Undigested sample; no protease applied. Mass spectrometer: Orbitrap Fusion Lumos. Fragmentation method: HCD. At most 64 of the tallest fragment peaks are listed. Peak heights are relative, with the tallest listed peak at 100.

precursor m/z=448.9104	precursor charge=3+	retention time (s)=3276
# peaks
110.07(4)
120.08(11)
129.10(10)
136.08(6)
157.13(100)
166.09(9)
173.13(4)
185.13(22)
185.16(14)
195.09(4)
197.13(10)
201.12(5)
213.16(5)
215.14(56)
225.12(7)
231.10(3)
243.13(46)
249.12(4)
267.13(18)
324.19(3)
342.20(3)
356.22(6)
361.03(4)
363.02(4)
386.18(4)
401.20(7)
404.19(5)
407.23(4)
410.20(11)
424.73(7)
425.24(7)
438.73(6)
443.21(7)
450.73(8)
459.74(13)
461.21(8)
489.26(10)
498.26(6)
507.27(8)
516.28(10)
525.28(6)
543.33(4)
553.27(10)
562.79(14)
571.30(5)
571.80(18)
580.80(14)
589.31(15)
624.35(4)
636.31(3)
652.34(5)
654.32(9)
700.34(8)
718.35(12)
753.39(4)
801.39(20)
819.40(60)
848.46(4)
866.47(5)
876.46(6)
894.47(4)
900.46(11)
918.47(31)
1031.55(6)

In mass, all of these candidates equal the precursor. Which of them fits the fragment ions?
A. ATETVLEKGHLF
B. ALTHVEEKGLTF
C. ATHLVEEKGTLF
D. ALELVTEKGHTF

D, peptide ALELVTEKGHTF. Matched b and y ions per candidate: 1 for A, 4 for B, 1 for C and 14 for D.

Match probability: 99%
Matched peaks: 166.09 -> y1; 267.13 -> y2; 404.19 -> y3; 461.21 -> y4; 589.31 -> y5; 718.35 -> y6; 819.40 -> y7; 410.20 -> y7++; 918.47 -> y8; 459.74 -> y8++; 1031.55 -> y9; 516.28 -> y9++; 580.80 -> y10++; 185.13 -> b2; 249.12 -> y2-H2O; 386.18 -> y3-H2O; 443.21 -> y4-H2O; 571.30 -> y5-H2O; 700.34 -> y6-H2O; 801.39 -> y7-H2O; 401.20 -> y7-H2O++; 900.46 -> y8-H2O; 450.73 -> y8-H2O++; 507.27 -> y9-H2O++; 571.80 -> y10-H2O++; 157.13 -> a2; 173.13 -> internal VT-CO; 185.16 -> internal LV-CO; 195.09 -> internal GH; 201.12 -> internal VT; 213.16 -> internal LV; 215.14 -> internal LE-CO; 225.12 -> internal LE-H2O; 231.10 -> internal TE; 243.13 -> internal LE; 324.19 -> internal ELV-H2O; 342.20 -> internal ELV; 356.22 -> internal LEL; 110.07 -> immonium H; 120.08 -> immonium F